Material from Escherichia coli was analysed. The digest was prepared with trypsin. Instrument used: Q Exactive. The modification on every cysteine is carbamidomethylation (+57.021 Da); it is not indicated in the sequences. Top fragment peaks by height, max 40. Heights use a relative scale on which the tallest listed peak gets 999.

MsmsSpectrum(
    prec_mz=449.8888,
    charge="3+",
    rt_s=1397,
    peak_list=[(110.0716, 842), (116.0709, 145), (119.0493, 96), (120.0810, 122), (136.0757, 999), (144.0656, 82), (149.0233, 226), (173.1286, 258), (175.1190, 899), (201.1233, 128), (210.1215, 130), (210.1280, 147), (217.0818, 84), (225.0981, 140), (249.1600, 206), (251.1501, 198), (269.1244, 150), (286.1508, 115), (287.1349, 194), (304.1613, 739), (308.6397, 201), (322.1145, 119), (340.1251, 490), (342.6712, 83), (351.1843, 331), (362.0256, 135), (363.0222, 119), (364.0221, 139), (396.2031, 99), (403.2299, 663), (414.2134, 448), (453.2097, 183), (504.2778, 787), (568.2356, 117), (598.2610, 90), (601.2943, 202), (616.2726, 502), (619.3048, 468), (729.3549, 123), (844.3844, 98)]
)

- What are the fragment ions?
  136.0757: Y immonium; 175.1190: y1; 110.0716: H immonium; 504.2778: y4; 304.1613: y2; 403.2299: y3; 616.2726: b5; 340.1251: int HSD; 619.3048: y5; 414.2134: b3; 173.1286: int TV-CO; 249.1600: a2; 601.2943: y5-H2O; 308.6397: b5++; 251.1501: int LH; 287.1349: y2-NH3; 453.2097: int LHSD; 225.0981: int HS; 201.1233: int TV; 729.3549: b6; 322.1145: int HSD-H2O; 286.1508: y2-H2O; 396.2031: b3-H2O; 844.3844: b7; 598.2610: b5-H2O; 217.0818: int DT

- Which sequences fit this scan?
  YLHSDIDTVER
ID confidence: confident, 99%
Alternatives: none close

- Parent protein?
  UvrABC system protein B (uvrB, P0A8F9), residues 475 to 485.

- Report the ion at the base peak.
  What appears at m/z 136.0757 is Y immonium, namely the immonium ion of tyrosine.

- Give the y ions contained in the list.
  y1, y2, y3, y4 and y5.